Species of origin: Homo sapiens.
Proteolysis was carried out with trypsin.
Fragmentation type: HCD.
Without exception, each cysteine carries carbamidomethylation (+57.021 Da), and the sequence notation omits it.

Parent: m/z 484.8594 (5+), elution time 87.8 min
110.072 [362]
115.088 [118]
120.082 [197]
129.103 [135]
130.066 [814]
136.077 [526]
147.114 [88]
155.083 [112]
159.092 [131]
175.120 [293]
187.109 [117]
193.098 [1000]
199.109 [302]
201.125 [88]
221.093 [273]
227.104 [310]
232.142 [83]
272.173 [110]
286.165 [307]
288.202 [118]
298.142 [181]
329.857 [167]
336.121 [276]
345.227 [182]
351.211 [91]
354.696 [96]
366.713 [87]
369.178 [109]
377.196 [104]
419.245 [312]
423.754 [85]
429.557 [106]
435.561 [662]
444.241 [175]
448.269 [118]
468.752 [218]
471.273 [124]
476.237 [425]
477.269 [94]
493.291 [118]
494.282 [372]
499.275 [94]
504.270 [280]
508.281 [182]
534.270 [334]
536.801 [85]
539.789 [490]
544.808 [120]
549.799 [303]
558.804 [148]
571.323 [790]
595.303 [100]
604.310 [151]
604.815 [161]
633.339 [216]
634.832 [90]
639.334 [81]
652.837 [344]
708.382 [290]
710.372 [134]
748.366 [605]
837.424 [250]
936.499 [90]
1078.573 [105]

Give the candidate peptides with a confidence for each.
RGYVKAGPWTPEAAVEHPEAVR
Assignment confidence: confident, 99%

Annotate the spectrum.
imm(H): 110.072
imm(Y): 136.077
int. GP: 155.083
imm(W): 159.092
y1: 175.120
int. GY-CO: 193.098
int. TP: 199.109
int. GY: 221.093
int. PE: 227.104
y5++: 286.165
int. PEA: 298.142
y3: 345.227
y6++: 354.696
b7++: 366.713
int. PEAA: 369.178
b3: 377.196
y12+++: 435.561
y8++: 468.752
b9-H2O++: 499.275
y9++: 504.270
b9++: 508.281
y10++: 539.789
b10-H2O++: 549.799
b10++: 558.804
y5: 571.323
y11-H2O++: 595.303
y11++: 604.310
y11++ isotope: 604.815
y12++: 652.837
y6: 708.382
y7: 837.424
y8: 936.499
y10: 1078.573

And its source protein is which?
Betaine--homocysteine S-methyltransferase 1 (BHMT, Q93088), residues 36 to 57.